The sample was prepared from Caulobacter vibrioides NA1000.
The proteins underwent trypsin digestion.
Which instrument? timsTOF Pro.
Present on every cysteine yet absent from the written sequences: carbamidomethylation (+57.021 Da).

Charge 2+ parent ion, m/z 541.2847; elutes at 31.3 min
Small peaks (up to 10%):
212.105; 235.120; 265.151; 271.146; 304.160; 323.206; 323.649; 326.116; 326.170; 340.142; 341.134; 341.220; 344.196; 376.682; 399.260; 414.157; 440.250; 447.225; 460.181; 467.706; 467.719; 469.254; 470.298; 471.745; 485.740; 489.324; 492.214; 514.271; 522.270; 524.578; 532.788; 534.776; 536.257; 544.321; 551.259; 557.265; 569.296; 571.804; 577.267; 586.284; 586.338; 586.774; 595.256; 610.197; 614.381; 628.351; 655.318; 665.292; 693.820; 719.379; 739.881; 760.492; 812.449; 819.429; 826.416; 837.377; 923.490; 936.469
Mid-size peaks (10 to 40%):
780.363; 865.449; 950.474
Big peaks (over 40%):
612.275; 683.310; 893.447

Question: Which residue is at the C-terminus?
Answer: It is leucine or isoleucine (L/I).

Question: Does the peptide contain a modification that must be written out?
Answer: No modification to report.

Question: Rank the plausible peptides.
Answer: NRPEDAPIGL - very high, 99%

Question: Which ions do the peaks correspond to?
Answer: 271.15 is b2 | 399.26 is y4 | 447.23 is b8^2 | 470.30 is y5 | 595.26 is b5-17 | 612.28 is b5 | 655.32 is a6 | 665.29 is b6-18 | 683.31 is b6 | 780.36 is b7 | 865.45 is a8 | 893.45 is b8 | 950.47 is b9